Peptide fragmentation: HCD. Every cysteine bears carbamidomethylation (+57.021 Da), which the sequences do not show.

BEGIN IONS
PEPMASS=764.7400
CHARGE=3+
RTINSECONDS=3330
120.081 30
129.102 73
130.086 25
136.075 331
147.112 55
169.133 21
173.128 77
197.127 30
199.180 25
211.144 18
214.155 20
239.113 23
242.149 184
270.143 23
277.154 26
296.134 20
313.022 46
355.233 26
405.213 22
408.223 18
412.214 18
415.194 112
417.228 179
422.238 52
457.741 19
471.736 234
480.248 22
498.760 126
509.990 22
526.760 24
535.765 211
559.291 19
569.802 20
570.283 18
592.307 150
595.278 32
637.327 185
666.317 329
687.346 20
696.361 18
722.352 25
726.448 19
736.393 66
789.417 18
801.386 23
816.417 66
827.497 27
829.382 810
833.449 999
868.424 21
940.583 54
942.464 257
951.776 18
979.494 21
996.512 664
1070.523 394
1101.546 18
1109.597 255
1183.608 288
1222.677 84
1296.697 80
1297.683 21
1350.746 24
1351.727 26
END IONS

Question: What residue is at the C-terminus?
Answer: Lysine, i.e. K.

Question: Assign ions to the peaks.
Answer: 147.11 y1 +K; 422.24 y3 +FQ; 637.33 y5 +TN; 736.39 y6 +V; 833.45 y7 +P; 417.23 y7++; 996.51 y8 +Y; 498.76 y8++; 1109.60 y9 +I; 1222.68 y10 +L; 1350.75 y11 +Q; 239.11 b2 +TH; 296.13 b3 +G; 595.28 b6 +IDA; 666.32 b7 +A; 829.38 b8 +Y; 415.19 b8++; 942.46 b9 +I; 471.74 b9++; 1070.52 b10 +Q; 535.77 b10++; 1183.61 b11 +L; 592.31 b11++; 1296.70 b12 +I; 129.10 y1-H2O; 130.09 y1-NH3; 405.21 y3-NH3; 816.42 y7-NH3; 408.22 y7-H2O++; 979.49 y8-NH3; 526.76 b10-H2O++; 801.39 a8; 169.13 int PV-CO; 197.13 int PV; 214.16 int IQ-CO; 242.15 int IQ; 277.15 int YI; 355.23 int IQL; 687.35 int PVTNFQ; 120.08 imm F; 136.08 imm Y

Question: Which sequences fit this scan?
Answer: THGIDAAYIQLIYPVTNFQK
Probability correct: 0.99

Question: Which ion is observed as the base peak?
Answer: The signal at m/z 833.449 is annotated y7: the last 7 residues (PVTNFQK), charge 1+.

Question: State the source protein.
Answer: Interleukin-1 receptor type 1 (IL1R1, P14778), residues 317 to 336.